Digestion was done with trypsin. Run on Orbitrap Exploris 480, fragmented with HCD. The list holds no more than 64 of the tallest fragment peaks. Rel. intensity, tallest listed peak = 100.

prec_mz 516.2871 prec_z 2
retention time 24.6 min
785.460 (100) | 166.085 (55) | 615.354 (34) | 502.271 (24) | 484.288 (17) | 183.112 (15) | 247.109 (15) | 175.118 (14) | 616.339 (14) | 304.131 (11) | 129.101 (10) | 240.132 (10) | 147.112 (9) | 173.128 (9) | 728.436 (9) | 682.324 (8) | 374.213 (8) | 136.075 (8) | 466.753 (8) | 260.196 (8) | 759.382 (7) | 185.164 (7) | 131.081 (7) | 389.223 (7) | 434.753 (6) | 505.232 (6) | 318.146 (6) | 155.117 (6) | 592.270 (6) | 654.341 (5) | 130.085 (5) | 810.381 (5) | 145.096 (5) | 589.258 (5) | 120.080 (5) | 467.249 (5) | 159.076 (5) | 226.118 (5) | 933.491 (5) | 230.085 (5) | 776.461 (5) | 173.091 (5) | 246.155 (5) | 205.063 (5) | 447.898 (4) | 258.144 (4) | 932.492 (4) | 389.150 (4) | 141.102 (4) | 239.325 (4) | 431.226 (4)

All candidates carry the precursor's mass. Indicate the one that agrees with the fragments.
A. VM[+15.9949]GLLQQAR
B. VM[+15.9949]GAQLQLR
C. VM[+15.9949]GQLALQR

Option A: VM[+15.9949]GLLQQAR.

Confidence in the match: 99%
Assigned peaks: [(175.118, "y1"), (183.112, "b2-CH4SO"), (205.063, "int M[+15.9949]G"), (240.132, "b3-CH4SO"), (246.155, "y2"), (247.109, "b2"), (304.131, "b3"), (318.146, "int M[+15.9949]GL"), (374.213, "y3"), (434.753, "y8-CH4SO++"), (466.753, "y8++"), (484.288, "prec-CH4SO++"), (502.271, "y4"), (615.354, "y5"), (728.436, "y6"), (785.460, "y7"), (932.492, "y8")]